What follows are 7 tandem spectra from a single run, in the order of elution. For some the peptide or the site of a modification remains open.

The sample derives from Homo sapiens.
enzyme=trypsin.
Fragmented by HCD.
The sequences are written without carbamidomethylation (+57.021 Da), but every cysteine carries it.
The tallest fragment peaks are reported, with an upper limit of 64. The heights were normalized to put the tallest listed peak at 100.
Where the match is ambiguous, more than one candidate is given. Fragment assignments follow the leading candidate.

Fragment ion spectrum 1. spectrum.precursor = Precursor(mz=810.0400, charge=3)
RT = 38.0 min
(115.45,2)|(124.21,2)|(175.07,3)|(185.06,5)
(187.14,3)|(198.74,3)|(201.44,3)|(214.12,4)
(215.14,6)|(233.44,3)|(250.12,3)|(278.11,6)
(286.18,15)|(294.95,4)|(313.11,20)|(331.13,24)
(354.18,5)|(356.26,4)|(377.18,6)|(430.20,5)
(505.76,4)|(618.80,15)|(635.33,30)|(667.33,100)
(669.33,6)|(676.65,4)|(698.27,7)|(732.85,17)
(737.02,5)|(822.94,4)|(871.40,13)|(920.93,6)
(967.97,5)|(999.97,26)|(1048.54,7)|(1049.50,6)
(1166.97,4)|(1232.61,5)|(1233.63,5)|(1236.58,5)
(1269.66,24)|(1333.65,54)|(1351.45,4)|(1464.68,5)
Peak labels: 698.27 = y6+; 1236.58 = y11+; 618.80 = y11++; 1333.65 = y12+ +P; 667.33 = y12++; 1464.68 = y13+ +M; 732.85 = y13++; 871.40 = y15++ +NY; 920.93 = y16++ +V; 999.97 = y18++ +GT; 1049.50 = y19++ +V; 331.13 = b3+ +DSQ; 430.20 = b4+ +V; 635.33 = y12-CH4SO++; 967.97 = y18-CH4SO++; 185.06 = b2-H2O+; 313.11 = b3-H2O+; 669.33 = b7-H2O+; 175.07 = a2+; 214.12 = internal VN; 250.12 = internal NY-CO; 278.11 = internal NY; 377.18 = internal VNY
Peptide candidates:
  DSQVGTVNYMPPEAIKDM(ox)SSSR	fairly confident, 90%
Mods: oxidation on M18
From protein: Dual specificity protein kinase TTK (TTK, P33981)
Protein positions: 681-702
Observed mass: 2427.098 Da

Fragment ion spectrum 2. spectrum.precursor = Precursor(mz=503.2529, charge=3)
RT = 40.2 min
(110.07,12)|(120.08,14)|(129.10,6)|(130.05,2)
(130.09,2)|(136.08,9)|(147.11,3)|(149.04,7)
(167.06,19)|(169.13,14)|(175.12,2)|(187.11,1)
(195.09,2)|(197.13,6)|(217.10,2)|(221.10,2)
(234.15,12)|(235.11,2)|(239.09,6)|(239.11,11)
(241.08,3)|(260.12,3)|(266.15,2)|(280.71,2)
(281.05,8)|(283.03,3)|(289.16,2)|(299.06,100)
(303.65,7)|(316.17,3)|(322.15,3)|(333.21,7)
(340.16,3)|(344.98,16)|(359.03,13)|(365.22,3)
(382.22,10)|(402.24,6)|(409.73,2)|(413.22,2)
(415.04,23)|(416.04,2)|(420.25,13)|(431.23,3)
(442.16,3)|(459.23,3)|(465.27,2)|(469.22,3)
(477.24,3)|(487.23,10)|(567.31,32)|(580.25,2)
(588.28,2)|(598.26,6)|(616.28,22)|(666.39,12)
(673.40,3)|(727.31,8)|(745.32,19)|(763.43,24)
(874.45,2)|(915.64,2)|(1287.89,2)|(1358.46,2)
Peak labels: 147.11 = y1+ +K; 234.15 = y2+ +S; 333.21 = y3+ +V; 420.25 = y4+ +S; 567.31 = y5+ +F; 666.39 = y6+ +V; 763.43 = y7+ +P; 382.22 = y7++; 239.11 = b2+ +HT; 340.16 = b3+ +T; 487.23 = b4+ +F; 616.28 = b5+ +E; 745.32 = b6+ +Q(deam); 588.28 = b10++; 129.10 = y1-H2O+; 130.09 = y1-NH3+; 221.10 = b2-H2O+; 322.15 = b3-H2O+; 469.22 = b4-H2O+; 598.26 = b5-H2O+; 727.31 = b6-H2O+; 459.23 = a4+; 169.13 = internal PV-CO; 187.11 = internal SV; 197.13 = internal PV; 217.10 = internal FS-H2O; 235.11 = internal FS; 431.23 = internal PVFS; 110.07 = imm. H; 120.08 = imm. F
Peptide candidates:
  HTTFEQ(deam)PVFSVSK	confident, 99%
Mods: deamidation on Q6
From protein: Dual specificity protein kinase TTK (TTK, P33981)
Protein positions: 422-434
Observed mass: 1506.737 Da

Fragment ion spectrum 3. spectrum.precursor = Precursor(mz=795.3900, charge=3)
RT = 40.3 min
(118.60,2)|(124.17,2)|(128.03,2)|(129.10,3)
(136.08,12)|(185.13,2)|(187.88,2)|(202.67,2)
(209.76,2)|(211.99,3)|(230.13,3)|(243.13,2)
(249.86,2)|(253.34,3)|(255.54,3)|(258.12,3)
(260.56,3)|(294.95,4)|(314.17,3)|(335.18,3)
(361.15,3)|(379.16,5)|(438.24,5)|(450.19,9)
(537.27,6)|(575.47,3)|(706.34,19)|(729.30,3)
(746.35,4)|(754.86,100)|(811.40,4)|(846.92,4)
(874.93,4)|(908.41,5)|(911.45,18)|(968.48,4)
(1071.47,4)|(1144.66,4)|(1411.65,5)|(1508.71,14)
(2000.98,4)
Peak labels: 908.41 = y8+; 1071.47 = y9+ +Y; 1411.65 = y12+ +PDK; 706.34 = y12++; 1508.71 = y13+ +P; 754.86 = y13++; 811.40 = y14++ +L; 846.92 = y15++ +A; 911.45 = y16++ +E; 379.16 = b3+ +YSQ; 450.19 = b4+ +A; 361.15 = b3-H2O+; 746.35 = b7-NH3+; 185.13 = internal AI; 243.13 = internal IE; 314.17 = internal AIE; 136.08 = imm. Y
Peptide candidates:
  YSQAIEALPPDKYGQNESFAR	fairly confident, 90%
Mods: none
From protein: Dual specificity protein kinase TTK (TTK, P33981)
Protein positions: 91-111
Observed mass: 2383.148 Da

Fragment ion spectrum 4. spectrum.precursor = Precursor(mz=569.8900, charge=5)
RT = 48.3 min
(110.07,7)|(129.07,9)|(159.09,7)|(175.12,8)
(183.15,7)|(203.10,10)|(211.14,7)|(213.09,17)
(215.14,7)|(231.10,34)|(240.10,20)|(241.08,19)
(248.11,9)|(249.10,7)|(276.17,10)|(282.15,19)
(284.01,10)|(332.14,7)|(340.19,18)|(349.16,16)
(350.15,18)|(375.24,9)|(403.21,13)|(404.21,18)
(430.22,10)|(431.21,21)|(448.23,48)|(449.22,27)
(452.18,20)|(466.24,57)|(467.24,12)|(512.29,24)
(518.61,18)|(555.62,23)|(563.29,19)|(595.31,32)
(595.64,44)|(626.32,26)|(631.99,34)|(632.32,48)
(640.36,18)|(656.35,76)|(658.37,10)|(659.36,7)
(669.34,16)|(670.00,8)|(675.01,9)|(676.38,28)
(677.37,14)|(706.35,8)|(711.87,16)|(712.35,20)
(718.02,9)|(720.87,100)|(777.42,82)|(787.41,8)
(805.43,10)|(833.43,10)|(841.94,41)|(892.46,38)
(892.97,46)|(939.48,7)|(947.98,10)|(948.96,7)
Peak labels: 175.12 = y1+ +R; 276.17 = y2+ +T; 375.24 = y3+ +V; 512.29 = y4+ +H; 656.35 = y10++; 720.87 = y11++ +E; 777.42 = y12++ +L; 518.61 = y12+++; 841.94 = y13++ +E; 892.46 = y14++ +T; 595.31 = y14+++; 466.24 = b4+; 563.29 = b5+ +P; 282.15 = b5++; 676.38 = b6+ +L; 805.43 = b7+ +E; 711.87 = y11-H2O++; 712.35 = y11-NH3++; 833.43 = y13-NH3++; 947.98 = y15-NH3++; 248.11 = b2-H2O+; 249.10 = b2-NH3+; 349.16 = b3-H2O+; 350.15 = b3-NH3+; 448.23 = b4-H2O+; 449.22 = b4-NH3+; 658.37 = b6-H2O+; 659.36 = b6-NH3+; 787.41 = b7-H2O+; 183.15 = internal PL-CO; 203.10 = internal TE-CO; 211.14 = internal PL; 213.09 = internal TE-H2O; 231.10 = internal TE; 340.19 = internal PLE; 110.07 = imm. H; 159.09 = imm. W; 595.64 = y14+++ iso1; 892.97 = y14++ iso1
Peptide candidates:
  QHTVPLEEQTELESERLWQHVTR	confident, 99%
Mods: none
From protein: Oxysterol-binding protein-related protein 5 (OSBPL5, Q9H0X9)
Protein positions: 634-656
Observed mass: 2844.414 Da

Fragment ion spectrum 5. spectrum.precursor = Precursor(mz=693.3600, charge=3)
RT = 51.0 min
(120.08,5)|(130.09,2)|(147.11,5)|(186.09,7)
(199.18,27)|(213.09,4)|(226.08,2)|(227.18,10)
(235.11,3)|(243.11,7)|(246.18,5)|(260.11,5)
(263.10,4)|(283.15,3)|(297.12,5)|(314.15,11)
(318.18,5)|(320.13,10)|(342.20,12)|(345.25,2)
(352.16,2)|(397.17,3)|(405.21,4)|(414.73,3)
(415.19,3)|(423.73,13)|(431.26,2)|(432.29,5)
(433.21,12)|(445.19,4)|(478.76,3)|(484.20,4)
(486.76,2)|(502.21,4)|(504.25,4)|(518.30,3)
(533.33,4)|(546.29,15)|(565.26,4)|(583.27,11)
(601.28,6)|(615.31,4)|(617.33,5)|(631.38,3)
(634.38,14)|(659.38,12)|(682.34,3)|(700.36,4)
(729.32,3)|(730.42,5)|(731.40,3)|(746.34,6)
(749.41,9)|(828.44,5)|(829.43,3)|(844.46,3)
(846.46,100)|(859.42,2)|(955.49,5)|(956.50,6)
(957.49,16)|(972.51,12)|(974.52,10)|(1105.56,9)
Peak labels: 147.11 = y1+ +K; 246.18 = y2+ +V; 345.25 = y3+ +V; 432.29 = y4+ +S; 533.33 = y5+ +T; 634.38 = y6+ +T; 749.41 = y7+ +D; 846.46 = y8+ +P; 423.73 = y8++; 974.52 = y9+ +Q; 1105.56 = y10+ +M; 227.18 = b2+ +LI; 342.20 = b3+ +D; 546.29 = b5+ +FG; 659.38 = b6+ +I; 730.42 = b7+ +A; 844.46 = b8+ +N; 972.51 = b9+ +Q; 130.09 = y1-NH3+; 731.40 = y7-H2O+; 828.44 = y8-H2O+; 829.43 = y8-NH3+; 414.73 = y8-H2O++; 956.50 = y9-H2O+; 957.49 = y9-NH3+; 478.76 = y9-H2O++; 955.49 = b9-NH3+; 199.18 = a2+; 518.30 = a5+; 631.38 = a6+; 186.09 = internal AN; 213.09 = internal PD; 235.11 = internal DF-CO; 243.11 = internal NQ; 260.11 = internal QM; 263.10 = internal DF; 314.15 = internal ANQ; 318.18 = internal FGI; 320.13 = internal DFG; 415.19 = internal PDTT; 433.21 = internal IDFG; 445.19 = internal ANQM; 502.21 = internal NQMQ; 601.28 = internal PDTTSV; 120.08 = imm. F
Peptide candidates:
  LIDFGIANQMQPDTTSVVK via the M+1 peak	fairly confident, 90%
Mods: none
From protein: Dual specificity protein kinase TTK (TTK, P33981)
Protein positions: 662-680
Observed mass: 2077.058 Da (M+1 peak)

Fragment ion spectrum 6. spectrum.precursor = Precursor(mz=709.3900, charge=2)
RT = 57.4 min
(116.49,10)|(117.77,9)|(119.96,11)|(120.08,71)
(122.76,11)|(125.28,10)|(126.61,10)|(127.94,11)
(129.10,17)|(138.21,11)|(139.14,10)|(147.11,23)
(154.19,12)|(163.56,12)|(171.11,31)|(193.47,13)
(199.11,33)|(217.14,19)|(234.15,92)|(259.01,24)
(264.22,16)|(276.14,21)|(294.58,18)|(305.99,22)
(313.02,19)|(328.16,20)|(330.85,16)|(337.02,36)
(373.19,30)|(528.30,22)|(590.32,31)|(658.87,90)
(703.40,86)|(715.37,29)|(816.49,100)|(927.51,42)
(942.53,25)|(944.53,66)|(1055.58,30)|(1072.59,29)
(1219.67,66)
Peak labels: 147.11 = y1+ +K; 234.15 = y2+ +S; 590.32 = y5+ +N(deam)QI; 703.40 = y6+ +I; 816.49 = y7+ +I; 944.53 = y8+ +Q; 1072.59 = y9+ +Q; 1219.67 = y10+ +F; 658.87 = y11++ +P; 199.11 = b2+ +TP; 715.37 = b6+; 129.10 = y1-H2O+; 927.51 = y8-NH3+; 1055.58 = y9-NH3+; 528.30 = y9-NH3++; 328.16 = b3-H2O+; 171.11 = a2+; 276.14 = internal FQ; 373.19 = internal PFQ; 120.08 = imm. F
Peptide candidates:
  TPFQQIIN(deam)QISK	leaning, 65%
  TPFQQIINQ(deam)ISK	doubtful, 35%
From protein: Dual specificity protein kinase TTK (TTK, P33981)
Protein positions: 732-743
Observed mass: 1416.765 Da

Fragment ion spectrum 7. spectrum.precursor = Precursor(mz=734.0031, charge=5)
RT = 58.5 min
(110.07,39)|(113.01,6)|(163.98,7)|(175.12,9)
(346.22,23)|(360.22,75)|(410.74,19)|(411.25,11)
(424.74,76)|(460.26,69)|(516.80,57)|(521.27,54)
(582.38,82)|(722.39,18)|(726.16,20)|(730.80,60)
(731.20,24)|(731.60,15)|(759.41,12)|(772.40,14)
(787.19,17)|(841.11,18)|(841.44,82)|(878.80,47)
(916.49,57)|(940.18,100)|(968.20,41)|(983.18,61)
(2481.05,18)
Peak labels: 175.12 = y1+ +R; 521.27 = y5+; 841.11 = y22+++; 878.80 = y23+++ +L; 916.49 = y24+++ +I; 940.18 = y25+++ +A; 983.18 = y26+++ +E; 582.38 = b5+; 360.22 = b6++ +H; 424.74 = b7++ +E; 460.26 = b8++ +A; 516.80 = b9++ +I; 110.07 = imm. H
Peptide candidates:
  RLQALHEAILSIREAQQELHRHLSAMLSSTAR	fairly confident, 90%
Mods: none
From protein: Oxysterol-binding protein-related protein 5 (OSBPL5, Q9H0X9)
Protein positions: 814-845
Observed mass: 3664.979 Da